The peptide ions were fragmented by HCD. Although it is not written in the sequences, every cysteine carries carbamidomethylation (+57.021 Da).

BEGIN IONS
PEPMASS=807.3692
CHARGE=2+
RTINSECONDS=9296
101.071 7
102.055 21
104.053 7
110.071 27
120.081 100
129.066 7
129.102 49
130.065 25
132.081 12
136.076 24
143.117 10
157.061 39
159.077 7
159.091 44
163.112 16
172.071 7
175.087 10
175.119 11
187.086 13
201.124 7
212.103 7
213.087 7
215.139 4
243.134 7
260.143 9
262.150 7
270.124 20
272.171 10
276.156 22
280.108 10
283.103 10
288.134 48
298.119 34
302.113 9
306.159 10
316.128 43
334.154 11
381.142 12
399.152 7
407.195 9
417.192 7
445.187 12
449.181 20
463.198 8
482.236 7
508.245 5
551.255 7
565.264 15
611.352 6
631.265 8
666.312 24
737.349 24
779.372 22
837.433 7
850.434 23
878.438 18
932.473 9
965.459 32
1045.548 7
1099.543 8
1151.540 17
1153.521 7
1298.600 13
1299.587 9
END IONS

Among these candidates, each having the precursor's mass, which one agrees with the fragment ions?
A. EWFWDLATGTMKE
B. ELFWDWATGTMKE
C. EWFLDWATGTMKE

EWFWDLATGTMKE, option A. Matching the b and y ions to the spectrum gives 12 for A, 7 for B and 10 for C.

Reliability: 0.99
Labelled peaks: 120.081 is Imm-F; 288.134 is a2; 159.091 is Imm-W; 316.128 is b2; 298.119 is b2-H2O; 965.459 is y9; 737.349 is y7; 666.312 is y6; 850.434 is y8; 276.156 is y2; 102.055 is a1; 449.181 is int FWD; 1151.540 is y10; 565.264 is y5; 1298.600 is y11; 445.187 is b3-H2O; 334.154 is int WF; 306.159 is int WF-CO; 407.195 is y3; 302.113 is int WD; 260.143 is int MK; 463.198 is b3; 631.265 is b4-H2O; 104.053 is Imm-M; 159.077 is int TG; 508.245 is y4